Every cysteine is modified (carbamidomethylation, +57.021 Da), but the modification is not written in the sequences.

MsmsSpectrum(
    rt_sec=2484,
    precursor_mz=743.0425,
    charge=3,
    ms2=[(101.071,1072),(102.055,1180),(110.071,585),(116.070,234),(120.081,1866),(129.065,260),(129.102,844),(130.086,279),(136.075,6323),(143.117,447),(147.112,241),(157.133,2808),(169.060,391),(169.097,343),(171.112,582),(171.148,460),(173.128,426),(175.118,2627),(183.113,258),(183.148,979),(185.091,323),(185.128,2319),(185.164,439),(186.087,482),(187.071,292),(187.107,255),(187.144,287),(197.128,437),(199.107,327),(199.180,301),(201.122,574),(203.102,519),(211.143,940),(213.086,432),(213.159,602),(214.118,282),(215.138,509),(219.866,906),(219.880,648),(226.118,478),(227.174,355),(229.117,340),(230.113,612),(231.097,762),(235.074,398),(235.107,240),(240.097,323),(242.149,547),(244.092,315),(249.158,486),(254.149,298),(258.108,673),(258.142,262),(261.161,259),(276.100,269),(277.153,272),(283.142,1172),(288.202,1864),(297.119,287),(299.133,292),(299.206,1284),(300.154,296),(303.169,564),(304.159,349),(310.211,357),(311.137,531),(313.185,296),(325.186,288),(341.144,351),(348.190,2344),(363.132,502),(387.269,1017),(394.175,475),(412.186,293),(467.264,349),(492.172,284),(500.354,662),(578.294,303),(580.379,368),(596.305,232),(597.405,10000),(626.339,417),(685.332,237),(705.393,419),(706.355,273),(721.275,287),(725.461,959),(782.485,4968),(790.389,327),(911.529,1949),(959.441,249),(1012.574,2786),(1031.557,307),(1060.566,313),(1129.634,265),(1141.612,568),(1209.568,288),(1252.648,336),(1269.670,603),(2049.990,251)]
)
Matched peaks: imm(Q) = 101.071, imm(E) = 102.055, imm(F) = 120.081, imm(Y) = 136.075, a2 = 157.133, internal-EG-H2O = 169.060, y1 = 175.118, internal-PL-CO = 183.148, b2 = 185.128, internal-LV-CO = 185.164, internal-GQ = 186.087, internal-EG = 187.071, internal-ET-CO = 203.102, internal-PL = 211.143, internal-ET-H2O = 213.086, internal-LV = 213.159, internal-QP = 226.118, internal-TQ = 230.113, internal-ET = 231.097, internal-SM(ox) = 235.074, internal-QE-H2O = 240.097, internal-LY-CO = 249.158, internal-QE = 258.108, internal-M(ox)Q = 276.100, internal-LY = 277.153, internal-YF-CO = 283.142, y2 = 288.202, y5²⁺ = 299.206, internal-PLV = 310.211, internal-YF = 311.137, b3 = 348.190, internal-QSM(ox) = 363.132, y3 = 387.269, internal-YFT-H2O = 394.175, internal-YFT = 412.186, internal-SM(ox)QE = 492.172, y4 = 500.354, b5-H2O = 578.294, y5-NH3 = 580.379, b5 = 596.305, y5 = 597.405, y11-H2O²⁺ = 626.339, b6-H2O = 706.355, y6 = 725.461, y7 = 782.485, y8 = 911.529, y9 = 1012.574, y10 = 1141.612, y11-NH3 = 1252.648, y11 = 1269.670
Proposed peptide: ALYFTQSM(ox)QETEGQPLVLR
Assignment confidence: 99%
Molecular formula: C98H155N25O32S; Theoretical neutral mass: 2226.0991 Da; Intensity explained: 77%; Backbone bonds with an ion: 14 of 18; Order not fixed by the main ion series: A1-L2, F4-T5, Q6-M8

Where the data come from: Conditions of this sample: organism: Homo sapiens; material: ancient dental calculus; protein fraction: insoluble (GuHCl). The digestion used trypsin.